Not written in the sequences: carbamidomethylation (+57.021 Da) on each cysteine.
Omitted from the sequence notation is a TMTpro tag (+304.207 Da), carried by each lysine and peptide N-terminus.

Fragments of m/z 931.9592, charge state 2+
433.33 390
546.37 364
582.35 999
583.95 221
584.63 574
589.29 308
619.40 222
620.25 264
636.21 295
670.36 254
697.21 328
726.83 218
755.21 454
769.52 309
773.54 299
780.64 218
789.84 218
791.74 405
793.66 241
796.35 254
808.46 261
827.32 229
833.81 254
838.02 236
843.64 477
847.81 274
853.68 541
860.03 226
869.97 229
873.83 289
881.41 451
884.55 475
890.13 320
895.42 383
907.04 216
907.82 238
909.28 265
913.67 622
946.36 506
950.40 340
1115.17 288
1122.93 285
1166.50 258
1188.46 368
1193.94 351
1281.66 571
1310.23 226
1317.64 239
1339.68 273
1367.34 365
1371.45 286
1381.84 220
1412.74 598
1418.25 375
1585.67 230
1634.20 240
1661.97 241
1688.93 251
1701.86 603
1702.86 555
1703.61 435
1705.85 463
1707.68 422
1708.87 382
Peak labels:
* 582.35 = y2 +MK
* 697.21 = y3 +D
* 913.67 = y5 +SE
* 1188.46 = y7 +CD
* 1317.64 = y8 +E
* 433.33 = b1 +Q
* 546.37 = b2 +I
* 950.40 = b5 +ECD
* 1166.50 = b7 +SE
* 1281.66 = b8 +D
* 1412.74 = b9 +M
* 808.46 = y4-H2O
Interpretation: QIECDSEDMK - 99%
Modified residues: only the fixed ones
Matched intensity: 24%
Stretches of unproven order: C4-D5, S6-E7

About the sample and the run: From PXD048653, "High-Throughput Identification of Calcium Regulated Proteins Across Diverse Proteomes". The sample comes from Homo sapiens. Conditions of this sample: strain: HEK293T; material: cell lysate, soluble fraction after heating; treatment: thermal gradient 42-62 °C (PISA); fraction: 3. The protein sample was treated with trypsin for digestion. Instrument: Orbitrap Eclipse, CID. Expect fragment mass errors of up to 0.5 m/z.